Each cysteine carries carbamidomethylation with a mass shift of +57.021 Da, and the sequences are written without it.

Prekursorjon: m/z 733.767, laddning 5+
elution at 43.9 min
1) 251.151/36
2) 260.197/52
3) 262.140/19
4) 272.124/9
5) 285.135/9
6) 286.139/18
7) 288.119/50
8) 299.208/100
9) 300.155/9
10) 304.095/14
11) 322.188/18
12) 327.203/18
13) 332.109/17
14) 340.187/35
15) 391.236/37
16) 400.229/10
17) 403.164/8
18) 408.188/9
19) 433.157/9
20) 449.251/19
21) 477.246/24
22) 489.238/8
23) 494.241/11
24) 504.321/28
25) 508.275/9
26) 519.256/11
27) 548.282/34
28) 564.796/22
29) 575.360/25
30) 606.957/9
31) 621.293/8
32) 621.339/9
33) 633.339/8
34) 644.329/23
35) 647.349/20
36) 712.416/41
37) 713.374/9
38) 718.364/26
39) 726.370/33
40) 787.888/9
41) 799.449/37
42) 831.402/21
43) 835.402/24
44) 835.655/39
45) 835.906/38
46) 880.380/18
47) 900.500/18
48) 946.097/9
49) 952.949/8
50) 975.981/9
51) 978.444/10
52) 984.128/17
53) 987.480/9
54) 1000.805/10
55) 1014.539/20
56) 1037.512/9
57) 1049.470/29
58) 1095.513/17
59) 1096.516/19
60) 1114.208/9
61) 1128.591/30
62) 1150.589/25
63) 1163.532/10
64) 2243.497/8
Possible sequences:
#1 VAGVPELHAVNEFIHFACTSEDINNTSHALMLK	90%
Mods: only the fixed ones
Molecular formula: C161H250N44O50S2
Matched intensity: 47%
Bond coverage: 12 of 32
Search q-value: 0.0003
Precursor neutral mass: 3663.799 Da
Residues the ladder does not order: V1-V4, P5-F16, A17-D22, L32-K33
Marked peaks: a4 at 299.21; y2 at 260.20; y6 at 712.42; y3 at 391.24; y7 at 799.45; int PEL at 340.19; int PELHA at 548.28; y10 at 1128.59; y4 at 504.32; y5 at 575.36; int PELH at 477.25; y10 2+ at 564.80; y9 at 1014.54; int PELHAV at 647.35; b4 at 327.20; y8 at 900.50; int LHA at 322.19; int SED at 332.11; y7 2+ at 400.23; int TSED at 433.16; y11 2+ at 621.34; b18-H2O 2+ at 987.48; y17 2+ at 952.95

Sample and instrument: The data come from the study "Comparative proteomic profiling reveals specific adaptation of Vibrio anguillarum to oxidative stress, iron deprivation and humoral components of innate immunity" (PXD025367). The biological material was derived from Vibrio anguillarum. The study examines how the fish pathogen Vibrio anguillarum adapts its proteome to conditions mimicking vibriosis: growth phase, oxidative stress, iron limitation and exposure to salmon serum (complement). Cell pellets and secretomes were profiled by label-free proteomics. The peptides result from digestion with trypsin. How were the spectra acquired? On Q Exactive, using HCD.